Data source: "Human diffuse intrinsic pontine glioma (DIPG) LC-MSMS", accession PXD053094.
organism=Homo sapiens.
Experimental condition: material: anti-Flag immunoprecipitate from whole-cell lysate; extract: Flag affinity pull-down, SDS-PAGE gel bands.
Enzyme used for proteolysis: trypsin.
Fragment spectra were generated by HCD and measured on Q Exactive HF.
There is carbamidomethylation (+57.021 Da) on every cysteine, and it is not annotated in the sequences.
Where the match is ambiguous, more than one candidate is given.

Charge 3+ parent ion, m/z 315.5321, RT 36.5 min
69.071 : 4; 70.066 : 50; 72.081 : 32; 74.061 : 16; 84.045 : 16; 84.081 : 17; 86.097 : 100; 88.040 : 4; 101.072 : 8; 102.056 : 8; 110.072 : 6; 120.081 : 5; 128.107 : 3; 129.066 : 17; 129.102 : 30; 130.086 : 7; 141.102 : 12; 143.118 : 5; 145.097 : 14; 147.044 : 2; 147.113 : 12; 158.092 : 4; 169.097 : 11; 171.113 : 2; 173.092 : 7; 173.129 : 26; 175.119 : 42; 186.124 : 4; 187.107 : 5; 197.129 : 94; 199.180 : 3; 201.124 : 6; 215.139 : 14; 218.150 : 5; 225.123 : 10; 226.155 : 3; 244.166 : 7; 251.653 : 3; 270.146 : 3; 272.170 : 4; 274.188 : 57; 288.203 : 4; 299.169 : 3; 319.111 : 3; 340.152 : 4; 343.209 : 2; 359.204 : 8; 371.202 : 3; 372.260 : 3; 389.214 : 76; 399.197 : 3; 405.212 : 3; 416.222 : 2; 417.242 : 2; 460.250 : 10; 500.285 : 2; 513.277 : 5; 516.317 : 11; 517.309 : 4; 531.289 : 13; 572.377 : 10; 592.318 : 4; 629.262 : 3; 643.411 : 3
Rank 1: TVTASIKPK
Posterior probability: 0.99
Also possible: n/a
Chemical formula: C42H77N11O13; Theoretical neutral mass: 943.5702 Da; Bonds covered: 6 of 8; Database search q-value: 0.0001; Source protein: Prolyl 3-hydroxylase 2 (P3H2, Q8IVL5); Position in protein: 629-637; Protein's organism: Homo sapiens; Neutral mass: 943.574 Da
Annotated peaks:
y_1 147.113
y_1 2+ 74.061
y_2 244.166
y_3 372.260
y_5 572.377
y_6 643.411
b_2 201.124
y_1-H2O 129.102
y_1-NH3 130.086
y_2-H2O 226.155
a_2 173.129
P immonium 70.066
V immonium 72.081
K-NH3 immonium 84.081
L/I immonium 86.097